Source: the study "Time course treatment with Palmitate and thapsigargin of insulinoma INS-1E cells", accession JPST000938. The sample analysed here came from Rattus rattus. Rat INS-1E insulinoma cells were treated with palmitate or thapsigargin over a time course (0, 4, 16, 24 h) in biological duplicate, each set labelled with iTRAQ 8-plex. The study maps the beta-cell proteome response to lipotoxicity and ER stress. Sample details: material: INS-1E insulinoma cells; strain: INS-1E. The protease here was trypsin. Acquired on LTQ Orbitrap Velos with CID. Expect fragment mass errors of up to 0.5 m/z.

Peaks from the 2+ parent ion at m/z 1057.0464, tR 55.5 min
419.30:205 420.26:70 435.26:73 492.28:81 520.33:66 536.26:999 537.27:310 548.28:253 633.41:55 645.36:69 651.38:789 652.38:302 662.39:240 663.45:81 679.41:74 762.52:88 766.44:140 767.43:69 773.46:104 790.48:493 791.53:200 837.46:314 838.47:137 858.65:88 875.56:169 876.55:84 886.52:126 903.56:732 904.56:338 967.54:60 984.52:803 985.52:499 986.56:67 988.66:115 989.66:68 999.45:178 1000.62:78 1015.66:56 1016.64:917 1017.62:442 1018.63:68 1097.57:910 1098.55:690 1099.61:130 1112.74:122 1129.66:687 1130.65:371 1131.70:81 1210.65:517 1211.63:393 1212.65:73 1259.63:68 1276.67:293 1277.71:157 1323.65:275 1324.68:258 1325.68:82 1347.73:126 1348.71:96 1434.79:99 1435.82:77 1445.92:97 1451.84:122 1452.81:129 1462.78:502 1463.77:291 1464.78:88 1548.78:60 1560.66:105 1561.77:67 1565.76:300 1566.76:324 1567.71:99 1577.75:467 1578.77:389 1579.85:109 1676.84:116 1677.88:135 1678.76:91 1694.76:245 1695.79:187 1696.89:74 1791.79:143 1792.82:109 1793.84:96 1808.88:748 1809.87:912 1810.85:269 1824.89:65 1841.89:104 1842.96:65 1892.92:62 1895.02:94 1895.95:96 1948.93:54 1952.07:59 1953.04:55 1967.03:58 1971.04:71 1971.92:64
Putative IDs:
1. (itraq8)-NENQLIIFADDTYPR: 0.99
Mods: an iTRAQ 8-plex tag on the N-terminus
Formula: C87[13C]7H145N24[15N]O30
Cleavages seen: 13 of 14
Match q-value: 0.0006
Neutral mass: 2112.078 Da
Peak assignments:
435.26 y3
536.26 y4
651.38 y5
766.44 y6
837.46 y7
984.52 y8
1097.57 y9
1210.65 y10
1323.65 y11
1451.84 y12
1565.76 y13
1694.76 y14
419.30 b1
548.28 b2
662.39 b3
790.48 b4
903.56 b5
1016.64 b6
1129.66 b7
1276.67 b8
1347.73 b9
1462.78 b10
1577.75 b11
1841.89 b13
633.41 y5-H2O
967.54 y8-NH3
1548.78 y13-NH3
1676.84 y14-H2O
1677.88 y14-NH3
645.36 b3-NH3
773.46 b4-NH3
886.52 b5-NH3
999.45 b6-NH3
1112.74 b7-NH3
1259.63 b8-NH3
1824.89 b13-NH3
520.33 a2
762.52 a4
875.56 a5
988.66 a6
1434.79 y12-NH3 or a10
420.26 b1 isotope
537.27 y4 isotope
652.38 y5 isotope
663.45 b3 isotope
767.43 y6 isotope
791.53 b4 isotope
838.47 y7 isotope
904.56 b5 isotope
985.52 y8 isotope
1000.62 b6-NH3 isotope
1017.62 b6 isotope
1098.55 y9 isotope
1130.65 b7 isotope
1211.63 y10 isotope
1277.71 b8 isotope
1324.68 y11 isotope
1348.71 b9 isotope
1452.81 y12 isotope
1463.77 b10 isotope
1566.76 y13 isotope
1578.77 b11 isotope
1678.76 y14-NH3 isotope
1695.79 y14 isotope
1842.96 b13 isotope